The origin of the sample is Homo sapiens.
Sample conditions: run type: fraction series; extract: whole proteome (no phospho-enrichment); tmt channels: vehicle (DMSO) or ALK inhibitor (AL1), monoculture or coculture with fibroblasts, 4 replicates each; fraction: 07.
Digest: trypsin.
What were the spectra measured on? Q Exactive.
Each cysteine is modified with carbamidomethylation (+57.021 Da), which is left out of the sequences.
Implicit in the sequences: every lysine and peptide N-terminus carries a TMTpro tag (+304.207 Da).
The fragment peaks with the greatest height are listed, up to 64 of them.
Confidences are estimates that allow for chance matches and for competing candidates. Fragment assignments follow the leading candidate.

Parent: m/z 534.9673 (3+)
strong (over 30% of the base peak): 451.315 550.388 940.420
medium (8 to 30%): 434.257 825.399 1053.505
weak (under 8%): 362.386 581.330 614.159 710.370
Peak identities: b5 at 940.420; y1 at 451.315; y2 at 550.388; b6 at 1053.505; b4 at 825.399; b1 at 434.257; b3 at 710.370; b2 at 581.330
Call: EFEDDLVK
Match confidence: 99%
Modified residues: only the fixed ones; Chemical formula: C60[13C]14H117N11[15N]4O23; Intensity explained: 97%; From protein: mRNA cap guanine-N(7) methyltransferase (RNMT, O43148); Location: 61-68; Neutral mass: 1601.880 Da; Order not fixed by the main ion series: none